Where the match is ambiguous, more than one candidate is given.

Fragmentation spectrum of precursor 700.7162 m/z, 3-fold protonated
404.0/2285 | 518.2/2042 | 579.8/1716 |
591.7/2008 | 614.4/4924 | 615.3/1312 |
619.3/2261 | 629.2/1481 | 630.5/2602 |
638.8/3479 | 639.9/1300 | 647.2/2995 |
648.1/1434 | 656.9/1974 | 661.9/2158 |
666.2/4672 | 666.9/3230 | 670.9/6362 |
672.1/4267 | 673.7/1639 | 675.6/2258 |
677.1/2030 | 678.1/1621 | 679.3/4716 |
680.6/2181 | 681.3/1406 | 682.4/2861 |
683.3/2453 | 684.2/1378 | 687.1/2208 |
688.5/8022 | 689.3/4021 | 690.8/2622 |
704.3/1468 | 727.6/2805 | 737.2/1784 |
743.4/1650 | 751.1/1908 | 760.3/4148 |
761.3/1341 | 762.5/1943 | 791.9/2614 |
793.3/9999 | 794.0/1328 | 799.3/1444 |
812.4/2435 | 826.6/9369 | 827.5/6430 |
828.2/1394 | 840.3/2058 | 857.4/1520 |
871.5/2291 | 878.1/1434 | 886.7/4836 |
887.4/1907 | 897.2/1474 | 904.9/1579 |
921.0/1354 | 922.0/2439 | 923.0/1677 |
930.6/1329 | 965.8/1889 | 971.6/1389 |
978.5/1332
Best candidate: [Carbamidomethyl]-LSEVANLWKELLEATAQK
How sure: 0.70
Also possible: anything else (prob. 0.30)
Neutral mass: 2099.127 Da
Identified fragments: 518.2: y5 | 647.2: y6 | 760.3: y7 | 857.4: y15++ | 922.0: y16++ | 614.4: b10++ | 670.9: b11++ | 727.6: b12++ | 791.9: b13++ | 878.1: b15++ | 648.1: y6 iso1 | 761.3: y7 iso1

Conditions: Proteolysis was carried out with trypsin. Acquired with CID fragmentation. Low-resolution MS/MS; allow 0.5 m/z on fragment masses.